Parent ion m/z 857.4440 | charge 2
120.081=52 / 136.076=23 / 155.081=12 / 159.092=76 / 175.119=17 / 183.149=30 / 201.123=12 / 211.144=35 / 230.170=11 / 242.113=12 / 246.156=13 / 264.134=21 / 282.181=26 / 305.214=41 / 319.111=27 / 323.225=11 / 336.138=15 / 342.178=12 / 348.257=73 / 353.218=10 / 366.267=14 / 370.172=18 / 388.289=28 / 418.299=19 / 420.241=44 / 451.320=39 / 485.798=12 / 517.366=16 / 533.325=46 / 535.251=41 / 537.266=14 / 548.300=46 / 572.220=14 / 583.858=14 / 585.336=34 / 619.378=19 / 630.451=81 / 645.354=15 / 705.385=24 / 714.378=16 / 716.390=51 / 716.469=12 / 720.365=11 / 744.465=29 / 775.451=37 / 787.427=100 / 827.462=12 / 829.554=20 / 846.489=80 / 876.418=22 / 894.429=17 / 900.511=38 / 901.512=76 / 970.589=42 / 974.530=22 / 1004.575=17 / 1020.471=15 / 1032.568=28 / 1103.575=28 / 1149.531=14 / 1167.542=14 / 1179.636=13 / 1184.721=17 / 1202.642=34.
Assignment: (+304.21)-LDLEAWFPGSGAF
ID confidence: almost certain
PTMs: a TMTpro tag on the N-terminus; Elemental formula: C76[13C]7H117N15[15N]2O22; Precursor mass error: -0.0 ppm; Protein match: Serine--tRNA ligase, cytoplasmic (Sars1, Q6P799); Residues the ladder does not order: L3-E4, P8-F13
Peak annotations:
y6	535.251
b1 +(+304.21)-L	418.299
b2 +D	533.325
b4 +LE	775.451
b5 +A	846.489
b6 +W	1032.568
b7 +F	1179.636
a6	1004.575
int PGS	242.113
int PGSGA	370.172
imm(F)	120.081
imm(W)	159.092
cleaved tag	305.214

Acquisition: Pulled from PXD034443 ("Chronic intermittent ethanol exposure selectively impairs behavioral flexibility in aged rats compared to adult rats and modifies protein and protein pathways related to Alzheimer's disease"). Taxonomy: Rattus norvegicus. Sample details: material: hippocampus; time: aged (70 weeks old at start); tmt mix: ethanol gavage and water gavage rats; fraction: 10. Digested with trypsin. Note that the instrument was Q Exactive HF.